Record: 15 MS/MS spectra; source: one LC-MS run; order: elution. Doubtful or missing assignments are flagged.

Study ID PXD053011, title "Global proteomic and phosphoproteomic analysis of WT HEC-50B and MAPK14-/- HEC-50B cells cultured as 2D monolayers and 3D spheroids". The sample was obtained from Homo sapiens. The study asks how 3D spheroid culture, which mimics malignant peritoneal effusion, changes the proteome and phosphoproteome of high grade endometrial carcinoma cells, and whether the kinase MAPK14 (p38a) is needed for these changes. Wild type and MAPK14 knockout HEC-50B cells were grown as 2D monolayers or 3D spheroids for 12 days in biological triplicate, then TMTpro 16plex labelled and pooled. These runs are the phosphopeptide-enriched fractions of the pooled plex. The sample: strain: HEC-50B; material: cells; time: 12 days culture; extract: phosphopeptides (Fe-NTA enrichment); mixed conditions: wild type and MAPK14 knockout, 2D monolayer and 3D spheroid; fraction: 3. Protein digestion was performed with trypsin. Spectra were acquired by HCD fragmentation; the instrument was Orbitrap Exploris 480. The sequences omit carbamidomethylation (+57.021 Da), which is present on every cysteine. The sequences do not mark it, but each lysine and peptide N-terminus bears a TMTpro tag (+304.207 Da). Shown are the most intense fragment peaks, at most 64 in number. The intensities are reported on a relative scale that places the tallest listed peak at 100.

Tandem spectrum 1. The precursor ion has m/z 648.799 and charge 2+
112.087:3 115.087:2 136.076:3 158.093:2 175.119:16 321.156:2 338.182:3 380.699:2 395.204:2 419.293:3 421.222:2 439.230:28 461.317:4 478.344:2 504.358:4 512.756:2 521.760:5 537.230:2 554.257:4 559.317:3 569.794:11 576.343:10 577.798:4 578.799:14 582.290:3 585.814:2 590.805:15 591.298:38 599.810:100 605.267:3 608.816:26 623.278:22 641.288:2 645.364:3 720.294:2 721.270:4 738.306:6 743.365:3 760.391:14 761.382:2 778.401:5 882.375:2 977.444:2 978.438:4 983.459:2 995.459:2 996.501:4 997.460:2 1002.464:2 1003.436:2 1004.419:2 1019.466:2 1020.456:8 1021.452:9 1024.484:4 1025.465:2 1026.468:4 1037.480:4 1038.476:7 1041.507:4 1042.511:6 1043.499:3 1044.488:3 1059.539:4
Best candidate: RDS(+79.97)DTYR (prob. 99%)
Annotated peaks: 112.09 -> immonium R-NH3, 136.08 -> immonium Y, 158.09 -> y1-NH3+, 175.12 -> y1+, 321.16 -> y2-NH3+, 338.18 -> y2+, 380.70 -> b4-H3PO4++, 421.22 -> y3-H2O+, 439.23 -> y3+, 461.32 -> b1+, 512.76 -> b6-H3PO4++, 537.23 -> y4-NH3+, 554.26 -> y4+, 559.32 -> b2-NH3+, 576.34 -> b2+, 599.81 -> prec-H3PO4++, 623.28 -> y5-H3PO4+, 645.36 -> b3-H3PO4+, 738.31 -> y6-H3PO4+, 760.39 -> b4-H3PO4+

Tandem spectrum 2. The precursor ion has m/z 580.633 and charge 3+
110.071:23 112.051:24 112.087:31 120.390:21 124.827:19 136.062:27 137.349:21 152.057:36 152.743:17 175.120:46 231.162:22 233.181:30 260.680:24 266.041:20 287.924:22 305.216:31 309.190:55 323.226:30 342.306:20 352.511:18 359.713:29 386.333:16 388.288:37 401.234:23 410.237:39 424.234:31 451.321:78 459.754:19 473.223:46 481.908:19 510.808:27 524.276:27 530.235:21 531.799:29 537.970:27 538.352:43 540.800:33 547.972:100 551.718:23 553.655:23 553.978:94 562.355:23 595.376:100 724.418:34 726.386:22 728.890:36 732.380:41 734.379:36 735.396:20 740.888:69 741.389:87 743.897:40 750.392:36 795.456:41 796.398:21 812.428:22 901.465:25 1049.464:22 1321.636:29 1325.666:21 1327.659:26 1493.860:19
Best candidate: RSS(+79.97)TEAEGSK (prob. 80%); or RS(+79.97)STEAEGSK (prob. 20%)
Annotated peaks for the first candidate: 112.09 -> immonium R-NH3, 231.16 -> b1++, 305.22 -> cleaved tag, 309.19 -> b3-H3PO4++, 359.71 -> b4-H3PO4++, 424.23 -> b5-H3PO4++, 451.32 -> y1+, 459.75 -> b6-H3PO4++, 473.22 -> b5++, 524.28 -> b7-H3PO4++, 538.35 -> y2+, 547.97 -> prec-H3PO4+++, 595.38 -> y3+, 724.42 -> y4+, 795.46 -> y5+

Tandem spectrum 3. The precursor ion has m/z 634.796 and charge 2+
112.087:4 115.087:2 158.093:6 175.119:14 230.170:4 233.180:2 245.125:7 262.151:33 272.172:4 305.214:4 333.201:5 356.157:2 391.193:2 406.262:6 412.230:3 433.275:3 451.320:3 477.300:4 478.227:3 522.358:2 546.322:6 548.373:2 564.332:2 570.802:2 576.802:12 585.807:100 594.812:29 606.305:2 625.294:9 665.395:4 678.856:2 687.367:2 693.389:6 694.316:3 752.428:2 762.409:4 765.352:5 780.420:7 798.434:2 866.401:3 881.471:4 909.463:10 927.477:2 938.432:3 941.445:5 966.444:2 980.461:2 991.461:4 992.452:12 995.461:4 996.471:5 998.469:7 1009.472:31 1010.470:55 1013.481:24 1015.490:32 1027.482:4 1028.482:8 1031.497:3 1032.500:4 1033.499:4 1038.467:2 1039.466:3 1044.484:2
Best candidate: TAS(+79.97)FSESR (prob. 99%)
Annotated peaks: 112.09 -> immonium R-NH3, 158.09 -> y1-NH3+, 175.12 -> y1+, 245.13 -> y2-NH3+, 262.15 -> y2+, 305.21 -> cleaved tag, 391.19 -> y3+, 406.26 -> b1+, 477.30 -> b2+, 478.23 -> y4+, 546.32 -> b3-H3PO4+, 585.81 -> prec-H3PO4++, 625.29 -> y5+, 693.39 -> b4-H3PO4+, 694.32 -> y6-H3PO4+, 765.35 -> y7-H3PO4+, 780.42 -> b5-H3PO4+, 909.46 -> b6-H3PO4+

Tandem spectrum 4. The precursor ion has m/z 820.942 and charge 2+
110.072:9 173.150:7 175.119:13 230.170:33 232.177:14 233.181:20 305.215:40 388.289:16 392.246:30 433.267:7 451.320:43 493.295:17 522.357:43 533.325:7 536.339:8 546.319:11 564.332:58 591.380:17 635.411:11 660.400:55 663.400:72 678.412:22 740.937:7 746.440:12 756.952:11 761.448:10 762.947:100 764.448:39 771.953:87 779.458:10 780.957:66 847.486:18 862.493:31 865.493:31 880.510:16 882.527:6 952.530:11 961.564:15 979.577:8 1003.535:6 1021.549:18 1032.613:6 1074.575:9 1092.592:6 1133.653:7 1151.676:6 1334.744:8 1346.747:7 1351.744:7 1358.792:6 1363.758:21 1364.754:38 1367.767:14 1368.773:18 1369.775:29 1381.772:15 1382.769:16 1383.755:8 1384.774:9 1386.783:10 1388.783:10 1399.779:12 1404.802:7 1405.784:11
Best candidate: STAVTTSS(+79.97)AK (prob. 99%)
Annotated peaks: 305.22 -> cleaved tag, 392.25 -> b1+, 451.32 -> y1+, 493.30 -> b2+, 522.36 -> y2+, 536.34 -> a3+, 546.32 -> b3-H2O+, 564.33 -> b3+, 591.38 -> y3-H3PO4+, 663.40 -> b4+, 678.41 -> y4-H3PO4+, 746.44 -> b5-H2O+, 764.45 -> b5+, 771.95 -> prec-H3PO4++, 779.46 -> y5-H3PO4+, 847.49 -> b6-H2O+, 865.49 -> b6+, 880.51 -> y6-H3PO4+, 952.53 -> b7+, 979.58 -> y7-H3PO4+, 1021.55 -> b8-H3PO4+, 1092.59 -> b9-H3PO4+

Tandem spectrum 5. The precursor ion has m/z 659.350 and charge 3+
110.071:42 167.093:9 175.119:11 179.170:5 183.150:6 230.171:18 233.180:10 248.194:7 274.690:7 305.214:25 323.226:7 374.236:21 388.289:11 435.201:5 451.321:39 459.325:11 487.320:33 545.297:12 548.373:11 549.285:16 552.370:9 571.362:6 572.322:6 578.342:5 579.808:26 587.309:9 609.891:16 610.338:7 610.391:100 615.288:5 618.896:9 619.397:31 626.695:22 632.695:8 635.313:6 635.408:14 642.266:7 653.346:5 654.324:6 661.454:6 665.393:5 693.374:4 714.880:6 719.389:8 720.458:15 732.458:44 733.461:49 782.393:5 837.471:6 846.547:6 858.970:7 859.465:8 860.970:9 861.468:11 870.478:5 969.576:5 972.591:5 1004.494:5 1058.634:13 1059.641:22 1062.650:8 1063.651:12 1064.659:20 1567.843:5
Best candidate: EDLGVRDS(+79.97)PATK (prob. 99%)
Annotated peaks: 305.21 -> cleaved tag, 451.32 -> y1+, 545.30 -> b7++, 549.29 -> b2+, 552.37 -> y2+, 579.81 -> b8-H3PO4++, 626.70 -> prec-H3PO4+++, 653.35 -> prec-H2O+++, 665.39 -> y10-H3PO4++, 719.39 -> b4+, 720.46 -> y4+

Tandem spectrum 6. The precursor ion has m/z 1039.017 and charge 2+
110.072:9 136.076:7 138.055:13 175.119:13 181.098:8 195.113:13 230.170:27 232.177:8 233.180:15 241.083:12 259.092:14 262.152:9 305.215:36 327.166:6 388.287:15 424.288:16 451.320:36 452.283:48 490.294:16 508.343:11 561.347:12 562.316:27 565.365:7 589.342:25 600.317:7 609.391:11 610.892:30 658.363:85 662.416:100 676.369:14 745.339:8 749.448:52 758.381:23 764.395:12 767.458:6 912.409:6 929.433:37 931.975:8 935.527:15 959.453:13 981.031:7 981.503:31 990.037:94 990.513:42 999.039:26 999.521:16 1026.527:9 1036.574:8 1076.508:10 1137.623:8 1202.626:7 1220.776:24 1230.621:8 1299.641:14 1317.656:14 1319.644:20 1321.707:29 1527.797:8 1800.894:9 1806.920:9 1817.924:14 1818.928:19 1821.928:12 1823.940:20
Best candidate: FHS(+79.97)PSTTWSPNK (prob. 85%)
Annotated peaks: 110.07 -> immonium H, 305.22 -> cleaved tag, 424.29 -> a1+, 451.32 -> y1+, 452.28 -> b1+, 561.35 -> a2+, 565.37 -> y2+, 589.34 -> b2+, 658.36 -> b3-H3PO4+, 662.42 -> y3+, 749.45 -> y4+, 764.40 -> y11-H3PO4++, 935.53 -> y5+, 990.04 -> prec-H3PO4++, 1036.57 -> y6+, 1137.62 -> y7+, 1230.62 -> b8-H3PO4+, 1317.66 -> b9-H3PO4+, 1321.71 -> y9+, 1527.80 -> y11-H3PO4+

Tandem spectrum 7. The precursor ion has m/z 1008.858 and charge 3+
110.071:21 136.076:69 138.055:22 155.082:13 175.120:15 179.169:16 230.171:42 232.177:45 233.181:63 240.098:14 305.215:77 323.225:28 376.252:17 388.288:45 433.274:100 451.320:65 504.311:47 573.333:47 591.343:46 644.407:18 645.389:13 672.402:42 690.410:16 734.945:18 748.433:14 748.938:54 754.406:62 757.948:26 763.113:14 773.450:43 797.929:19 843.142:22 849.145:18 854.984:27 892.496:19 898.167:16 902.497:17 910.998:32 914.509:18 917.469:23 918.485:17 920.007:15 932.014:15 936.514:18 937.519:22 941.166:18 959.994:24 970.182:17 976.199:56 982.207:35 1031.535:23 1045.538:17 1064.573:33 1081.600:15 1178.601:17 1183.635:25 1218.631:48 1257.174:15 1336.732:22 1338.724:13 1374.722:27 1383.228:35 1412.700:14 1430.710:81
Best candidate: QASVT(+79.97)YQKPDKQEEFYA (prob. 98%)
Annotated peaks: 136.08 -> immonium Y, 305.22 -> cleaved tag, 433.27 -> b1+, 504.31 -> b2+, 573.33 -> b3-H2O+, 591.34 -> b3+, 645.39 -> int(KPD), 672.40 -> b4-H2O+, 690.41 -> b4+, 748.94 -> b8-H3PO4++, 773.45 -> b5-H3PO4+, 797.93 -> b8++, 854.98 -> b10-H3PO4++, 902.50 -> int(PDKQE), 932.01 -> y10++, 936.51 -> b6-H3PO4+, 937.52 -> b6-H3PO4+ isotope, 976.20 -> prec-H3PO4+++, 1031.54 -> int(PDKQEE), 1064.57 -> b7-H3PO4+, 1218.63 -> y7+, 1412.70 -> y9-H2O+, 1430.71 -> y9+

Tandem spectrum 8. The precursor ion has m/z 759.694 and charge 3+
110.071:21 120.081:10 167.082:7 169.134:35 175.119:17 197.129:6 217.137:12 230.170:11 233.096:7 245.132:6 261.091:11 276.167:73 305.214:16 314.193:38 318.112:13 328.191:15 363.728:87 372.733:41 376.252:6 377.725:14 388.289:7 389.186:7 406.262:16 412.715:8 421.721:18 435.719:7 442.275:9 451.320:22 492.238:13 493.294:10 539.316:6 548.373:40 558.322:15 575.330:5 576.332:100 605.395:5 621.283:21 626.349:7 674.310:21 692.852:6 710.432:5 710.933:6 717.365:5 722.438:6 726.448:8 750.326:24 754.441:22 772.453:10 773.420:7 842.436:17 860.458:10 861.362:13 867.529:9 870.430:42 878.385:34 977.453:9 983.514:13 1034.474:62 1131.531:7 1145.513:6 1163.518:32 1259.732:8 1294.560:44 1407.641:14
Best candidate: TST(+79.97)PVIMEGVQEETDTR (prob. 95%)
Annotated peaks: 169.13 -> int(PV-CO), 175.12 -> y1+, 197.13 -> int(PV), 217.14 -> int(IM-CO), 233.10 -> int(ME-CO), 245.13 -> int(IM), 261.09 -> int(ME), 276.17 -> y2+, 305.21 -> cleaved tag, 318.11 -> int(MEG), 406.26 -> b1+, 492.24 -> y4+, 493.29 -> b2+, 576.33 -> b3-H3PO4+, 621.28 -> y5+, 674.31 -> b3+, 750.33 -> y6+, 772.45 -> b5-H3PO4+, 842.44 -> a5+, 861.36 -> y7-NH3+, 870.43 -> b5+, 878.39 -> y7+, 977.45 -> y8+, 983.51 -> b6+, 1034.47 -> y9+, 1145.51 -> y10-H2O+, 1163.52 -> y10+, 1294.56 -> y11+, 1407.64 -> y12+

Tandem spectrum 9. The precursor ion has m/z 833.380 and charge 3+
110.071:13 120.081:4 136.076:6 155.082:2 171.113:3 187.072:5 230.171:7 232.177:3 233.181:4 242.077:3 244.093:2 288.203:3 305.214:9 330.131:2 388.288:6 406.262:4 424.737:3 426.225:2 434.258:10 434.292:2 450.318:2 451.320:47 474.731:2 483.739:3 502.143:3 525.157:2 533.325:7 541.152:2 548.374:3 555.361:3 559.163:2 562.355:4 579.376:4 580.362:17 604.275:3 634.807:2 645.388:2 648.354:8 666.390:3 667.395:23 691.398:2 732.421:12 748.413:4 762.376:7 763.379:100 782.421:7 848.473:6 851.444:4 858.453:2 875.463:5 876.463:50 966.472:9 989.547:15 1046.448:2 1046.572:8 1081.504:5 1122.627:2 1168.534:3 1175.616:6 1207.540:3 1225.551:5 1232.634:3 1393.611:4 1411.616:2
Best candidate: EVDDILGEGSDDS(+79.97)DSEK (prob. 99%)
Annotated peaks: 171.11 -> int(LG), 187.07 -> int(GE), 244.09 -> int(GEG), 305.21 -> cleaved tag, 330.13 -> int(VDD), 406.26 -> a1+, 426.23 -> y5-H3PO4++, 434.26 -> b1+, 434.29 -> y1-NH3+, 451.32 -> y1+, 483.74 -> y6-H3PO4++, 533.33 -> b2+, 562.36 -> y2-H2O+, 580.36 -> y2+, 648.35 -> b3+, 667.40 -> y3+, 763.38 -> b4+, 782.42 -> y4+, 848.47 -> a5+, 851.44 -> y5-H3PO4+, 858.45 -> b5-H2O+, 876.46 -> b5+, 966.47 -> y6-H3PO4+, 989.55 -> b6+, 1046.57 -> b7+, 1081.50 -> y7-H3PO4+, 1168.53 -> y8-H3PO4+, 1175.62 -> b8+, 1225.55 -> y9-H3PO4+, 1232.63 -> b9+, 1411.62 -> y11-H3PO4+

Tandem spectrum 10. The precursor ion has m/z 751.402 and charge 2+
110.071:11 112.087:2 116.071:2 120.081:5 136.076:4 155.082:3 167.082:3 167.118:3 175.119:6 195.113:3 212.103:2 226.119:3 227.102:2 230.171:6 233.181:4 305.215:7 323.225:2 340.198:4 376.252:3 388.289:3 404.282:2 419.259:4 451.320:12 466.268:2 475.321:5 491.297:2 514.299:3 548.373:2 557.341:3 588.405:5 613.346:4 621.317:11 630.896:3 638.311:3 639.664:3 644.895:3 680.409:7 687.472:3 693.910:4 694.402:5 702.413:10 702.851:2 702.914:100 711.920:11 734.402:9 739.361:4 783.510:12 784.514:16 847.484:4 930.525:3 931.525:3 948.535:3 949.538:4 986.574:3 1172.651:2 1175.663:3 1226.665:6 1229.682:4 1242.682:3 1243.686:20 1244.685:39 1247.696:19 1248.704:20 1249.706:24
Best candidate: NSDLLTVLS(+79.97)R (prob. 85%); or NSDLLT(+79.97)VLSR (prob. 5%)
Annotated peaks for the first candidate: 112.09 -> immonium R-NH3, 175.12 -> y1+, 305.22 -> cleaved tag, 419.26 -> b1+, 557.34 -> y5-H3PO4+, 621.32 -> b3+, 702.41 -> prec-H3PO4++, 734.40 -> b4+, 783.51 -> y7-H3PO4+, 847.48 -> b5+, 930.53 -> b6-H2O+, 931.53 -> b6-H2O+ isotope, 948.54 -> b6+

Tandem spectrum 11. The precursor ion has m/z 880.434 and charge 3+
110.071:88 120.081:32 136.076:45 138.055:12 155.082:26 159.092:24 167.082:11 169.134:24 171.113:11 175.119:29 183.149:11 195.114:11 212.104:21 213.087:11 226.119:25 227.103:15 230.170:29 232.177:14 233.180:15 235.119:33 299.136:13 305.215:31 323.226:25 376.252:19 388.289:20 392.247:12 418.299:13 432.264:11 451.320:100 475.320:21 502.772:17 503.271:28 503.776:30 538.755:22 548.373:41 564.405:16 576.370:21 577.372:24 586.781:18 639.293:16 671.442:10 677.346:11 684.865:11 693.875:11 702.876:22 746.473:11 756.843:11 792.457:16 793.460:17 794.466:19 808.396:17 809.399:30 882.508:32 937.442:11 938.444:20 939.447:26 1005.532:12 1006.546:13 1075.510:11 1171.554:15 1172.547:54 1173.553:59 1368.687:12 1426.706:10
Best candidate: AVTFS(+79.97)PDLGPVPHEGLGEYNR (prob. 90%)
Annotated peaks: 110.07 -> immonium H, 120.08 -> immonium F, 136.08 -> immonium Y, 175.12 -> y1+, 305.22 -> cleaved tag, 376.25 -> b1+, 475.32 -> b2+, 548.37 -> a3+, 576.37 -> b3+, 792.46 -> b5-H3PO4+, 808.40 -> y7+, 937.44 -> y8+, 1171.55 -> y10+

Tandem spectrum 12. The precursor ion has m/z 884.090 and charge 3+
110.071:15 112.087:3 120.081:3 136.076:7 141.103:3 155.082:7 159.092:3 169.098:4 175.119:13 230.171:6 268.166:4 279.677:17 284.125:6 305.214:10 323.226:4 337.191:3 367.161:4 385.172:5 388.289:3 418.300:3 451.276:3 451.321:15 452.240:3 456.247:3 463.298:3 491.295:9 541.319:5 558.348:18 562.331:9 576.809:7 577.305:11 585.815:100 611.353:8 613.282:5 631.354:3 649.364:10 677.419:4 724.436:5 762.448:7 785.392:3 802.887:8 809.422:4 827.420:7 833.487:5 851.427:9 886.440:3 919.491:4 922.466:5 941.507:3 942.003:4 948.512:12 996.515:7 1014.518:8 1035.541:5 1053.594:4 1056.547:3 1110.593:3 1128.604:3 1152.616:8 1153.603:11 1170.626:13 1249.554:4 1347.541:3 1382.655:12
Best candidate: WASLADSYS(+79.97)DPGLTEDGLGRR (prob. 90%); or WASLADS(+79.97)YSDPGLTEDGLGRR (prob. 10%)
Annotated peaks for the first candidate: 112.09 -> immonium R-NH3, 136.08 -> immonium Y, 155.08 -> int(PG), 159.09 -> immonium W, 175.12 -> y1+, 268.17 -> int(PGL), 279.68 -> y5++, 305.21 -> cleaved tag, 337.19 -> y6++, 452.24 -> y8++, 463.30 -> a1+, 491.30 -> b1+, 541.32 -> y5-NH3+, 558.35 -> y5+, 562.33 -> b2+, 576.81 -> y11-H2O++, 577.31 -> y11-NH3++, 585.82 -> y11++, 613.28 -> int(PGLTED), 631.35 -> b3-H2O+, 649.36 -> b3+, 762.45 -> b4+, 785.39 -> y7-NH3+, 802.89 -> y15-H3PO4++, 833.49 -> b5+, 851.43 -> prec-H3PO4+++, 886.44 -> y8-NH3+, 948.51 -> b6+, 1035.54 -> b7+, 1056.55 -> y10-NH3+, 1152.62 -> y11-H2O+, 1153.60 -> y11-NH3+, 1170.63 -> y11+, 1382.66 -> b10-H3PO4+

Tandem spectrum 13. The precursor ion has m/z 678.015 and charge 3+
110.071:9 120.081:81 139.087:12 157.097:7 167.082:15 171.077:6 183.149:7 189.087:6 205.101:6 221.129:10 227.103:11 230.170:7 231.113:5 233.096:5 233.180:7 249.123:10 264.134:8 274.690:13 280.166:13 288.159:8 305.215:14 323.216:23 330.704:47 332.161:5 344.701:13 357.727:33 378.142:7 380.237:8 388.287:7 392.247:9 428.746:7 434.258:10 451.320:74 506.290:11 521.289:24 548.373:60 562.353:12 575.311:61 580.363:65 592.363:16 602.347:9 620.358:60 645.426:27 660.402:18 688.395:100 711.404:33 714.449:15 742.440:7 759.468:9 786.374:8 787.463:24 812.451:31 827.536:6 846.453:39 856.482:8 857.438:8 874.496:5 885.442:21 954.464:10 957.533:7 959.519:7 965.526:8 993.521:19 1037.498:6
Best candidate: SNS(+79.97)LVSTFTMEK (prob. 99%)
Annotated peaks: 120.08 -> immonium F, 171.08 -> int(ST-H2O), 189.09 -> int(ST), 205.10 -> int(TM-CO), 221.13 -> int(TF-CO), 231.11 -> int(TF-H2O), 233.10 -> int(TM), 249.12 -> int(TF), 305.22 -> cleaved tag, 392.25 -> b1+, 451.32 -> y1+, 506.29 -> b2+, 562.35 -> y2-H2O+, 575.31 -> b3-H3PO4+, 580.36 -> y2+, 688.40 -> b4-H3PO4+, 711.40 -> y3+, 786.37 -> b4+, 787.46 -> b5-H3PO4+, 812.45 -> y4+, 874.50 -> b6-H3PO4+, 885.44 -> b5+, 954.46 -> b6-H2O+, 959.52 -> y5+

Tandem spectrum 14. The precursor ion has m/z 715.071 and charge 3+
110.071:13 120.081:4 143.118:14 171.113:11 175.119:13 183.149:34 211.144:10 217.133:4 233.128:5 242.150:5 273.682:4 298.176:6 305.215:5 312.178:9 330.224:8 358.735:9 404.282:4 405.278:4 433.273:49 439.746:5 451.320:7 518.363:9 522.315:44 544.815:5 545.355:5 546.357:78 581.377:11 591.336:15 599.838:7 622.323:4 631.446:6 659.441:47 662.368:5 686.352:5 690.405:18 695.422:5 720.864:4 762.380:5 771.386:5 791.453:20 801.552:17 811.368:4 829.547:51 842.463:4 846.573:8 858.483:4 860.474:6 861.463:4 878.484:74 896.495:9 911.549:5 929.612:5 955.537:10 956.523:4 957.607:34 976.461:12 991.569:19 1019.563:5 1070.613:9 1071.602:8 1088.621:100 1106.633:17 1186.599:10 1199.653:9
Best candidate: QLLGLQPISTVS(+79.97)PLHR (prob. 99%)
Annotated peaks: 110.07 -> immonium H, 143.12 -> int(LG-CO), 171.11 -> int(LG), 175.12 -> y1+, 183.15 -> int(PI-CO), 211.14 -> int(PI), 242.15 -> int(LQ), 298.18 -> int(PIS), 305.22 -> cleaved tag, 312.18 -> y2+, 405.28 -> a1+, 433.27 -> b1+, 439.75 -> y8-H3PO4++, 518.36 -> a2+, 522.32 -> y4+, 544.82 -> y10-H3PO4++, 546.36 -> b2+, 591.34 -> y5-H3PO4+, 631.45 -> a3+, 659.44 -> b3+, 690.41 -> y6-H3PO4+, 791.45 -> y7-H3PO4+, 801.55 -> a5+, 829.55 -> b5+, 878.48 -> y8-H3PO4+, 929.61 -> a6+, 957.61 -> b6+, 976.46 -> y8+, 991.57 -> y9-H3PO4+, 1088.62 -> y10-H3PO4+, 1186.60 -> y10+

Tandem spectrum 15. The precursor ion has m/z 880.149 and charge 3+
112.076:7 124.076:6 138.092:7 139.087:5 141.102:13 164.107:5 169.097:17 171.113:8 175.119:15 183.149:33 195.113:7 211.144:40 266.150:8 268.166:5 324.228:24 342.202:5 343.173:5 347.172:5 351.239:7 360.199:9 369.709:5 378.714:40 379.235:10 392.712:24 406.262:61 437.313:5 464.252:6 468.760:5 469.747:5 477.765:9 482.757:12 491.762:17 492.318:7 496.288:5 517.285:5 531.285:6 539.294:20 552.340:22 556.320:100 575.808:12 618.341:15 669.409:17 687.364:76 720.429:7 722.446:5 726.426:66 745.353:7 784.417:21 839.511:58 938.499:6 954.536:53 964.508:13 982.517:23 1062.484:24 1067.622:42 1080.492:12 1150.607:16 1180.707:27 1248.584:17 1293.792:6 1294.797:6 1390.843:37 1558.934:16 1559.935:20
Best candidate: TPDS(+79.97)PPTPAPLLLDLGIPVGQR (prob. 99%)
Annotated peaks: 141.10 -> int(PA-CO), 169.10 -> int(PA), 171.11 -> int(LG), 175.12 -> y1+, 183.15 -> int(PL-CO), 195.11 -> int(PP), 211.14 -> int(PL), 266.15 -> int(PAP), 268.17 -> int(GIP), 324.23 -> int(PLL), 342.20 -> int(LLD), 343.17 -> y3-NH3+, 360.20 -> y3+, 379.24 -> int(PAPL), 406.26 -> b1+, 437.31 -> int(PLLL), 464.25 -> int(PPTPA), 492.32 -> int(PAPLL), 539.29 -> y5-NH3+, 552.34 -> int(PLLLD), 556.32 -> y5+, 618.34 -> b3+, 669.41 -> y6+, 687.36 -> b4-H3PO4+, 726.43 -> y7+, 784.42 -> b5-H3PO4+, 839.51 -> y8+, 954.54 -> y9+, 982.52 -> b7-H3PO4+, 1062.48 -> b7-H2O+, 1067.62 -> y10+, 1080.49 -> b7+, 1150.61 -> b9-H3PO4+, 1180.71 -> y11+, 1248.58 -> b9+, 1293.79 -> y12+, 1294.80 -> y12+ isotope, 1390.84 -> y13+, 1558.93 -> y15+, 1559.94 -> y15+ isotope